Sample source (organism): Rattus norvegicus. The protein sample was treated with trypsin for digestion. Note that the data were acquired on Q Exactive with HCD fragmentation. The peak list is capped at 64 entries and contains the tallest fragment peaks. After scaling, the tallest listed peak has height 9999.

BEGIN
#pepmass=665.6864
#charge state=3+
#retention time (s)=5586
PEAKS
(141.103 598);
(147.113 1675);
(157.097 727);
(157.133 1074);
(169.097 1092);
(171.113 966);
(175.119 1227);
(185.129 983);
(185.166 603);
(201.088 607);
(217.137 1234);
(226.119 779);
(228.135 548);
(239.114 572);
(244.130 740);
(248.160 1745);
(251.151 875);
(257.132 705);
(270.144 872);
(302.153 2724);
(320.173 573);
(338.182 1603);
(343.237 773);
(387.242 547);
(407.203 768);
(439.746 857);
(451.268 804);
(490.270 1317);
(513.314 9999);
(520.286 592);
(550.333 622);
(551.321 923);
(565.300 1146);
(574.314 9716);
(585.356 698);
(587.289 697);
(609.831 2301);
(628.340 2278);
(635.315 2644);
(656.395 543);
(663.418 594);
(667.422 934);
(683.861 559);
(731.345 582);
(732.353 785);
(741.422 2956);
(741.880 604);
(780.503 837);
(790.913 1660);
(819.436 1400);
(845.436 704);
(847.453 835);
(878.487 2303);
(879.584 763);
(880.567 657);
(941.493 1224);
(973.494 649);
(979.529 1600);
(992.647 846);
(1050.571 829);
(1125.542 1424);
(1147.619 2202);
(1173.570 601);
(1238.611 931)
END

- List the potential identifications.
  LGMIVDKIDTDKDGFVTK [99%]

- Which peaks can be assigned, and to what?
  m/z 147.11: y1+ +K
m/z 248.16: y2+ +T
m/z 551.32: y5+ +GFV
m/z 1125.54: y10+
m/z 683.86: y12++ +KI
m/z 790.91: y14++ +VD
m/z 847.45: y15++ +I
m/z 941.49: y17++ +GM
m/z 171.11: b2+ +LG
m/z 302.15: b3+ +M
Apparently also in the isolation window: ISHLVLPVQPVK/2 at m/z 665.42, with b3+ 338.18, b4+ 451.27, b5+ 550.33, b6+ 663.42, y7+ 780.50, y9+ 992.65